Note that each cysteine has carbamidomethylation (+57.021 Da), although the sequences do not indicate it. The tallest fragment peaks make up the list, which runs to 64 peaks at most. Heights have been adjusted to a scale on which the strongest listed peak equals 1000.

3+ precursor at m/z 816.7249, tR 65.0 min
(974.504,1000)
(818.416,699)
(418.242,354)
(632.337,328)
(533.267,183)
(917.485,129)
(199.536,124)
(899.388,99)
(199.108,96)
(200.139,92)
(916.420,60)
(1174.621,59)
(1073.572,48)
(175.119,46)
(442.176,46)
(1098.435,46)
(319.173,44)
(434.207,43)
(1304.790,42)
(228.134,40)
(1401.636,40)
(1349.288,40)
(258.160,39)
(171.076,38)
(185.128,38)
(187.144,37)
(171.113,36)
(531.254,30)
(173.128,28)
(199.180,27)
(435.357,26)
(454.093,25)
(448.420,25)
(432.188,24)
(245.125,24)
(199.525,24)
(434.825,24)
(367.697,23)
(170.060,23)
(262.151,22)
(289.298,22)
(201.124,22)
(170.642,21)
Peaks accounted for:
175.119: y1 +R
262.151: y2 +S
319.173: y3 +G
418.242: y4 +V
533.267: y5 +D
632.337: y6 +V
818.416: y7 +W
917.485: y8 +V
974.504: y9 +G
1073.572: y10 +V
1174.621: y11 +T
185.128: b2 +IA
916.420: b8
245.125: y2-NH3
899.388: b8-NH3
171.113: internal TP-CO
173.128: internal TV-CO
199.108: internal TP
201.124: internal TV
First choice: IASENWNTPTCTVGVWVDVGSR (secure, 99%)
PTMs: only the fixed ones; Elemental formula: C106H162N30O35S; Explained intensity: 78%; Species: Schistosoma mansoni; Measured neutral mass: 2447.153 Da

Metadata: The sample was taken from Schistosoma mansoni. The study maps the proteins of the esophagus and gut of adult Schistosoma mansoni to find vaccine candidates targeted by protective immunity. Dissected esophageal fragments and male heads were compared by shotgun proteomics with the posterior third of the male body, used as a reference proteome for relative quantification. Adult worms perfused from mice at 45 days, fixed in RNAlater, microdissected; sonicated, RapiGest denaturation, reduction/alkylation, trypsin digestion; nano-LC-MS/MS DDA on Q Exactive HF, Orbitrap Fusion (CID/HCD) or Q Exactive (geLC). The sample: material: esophageal fragment; time: adult, 45 days after mouse infection. The proteins were cleaved with trypsin.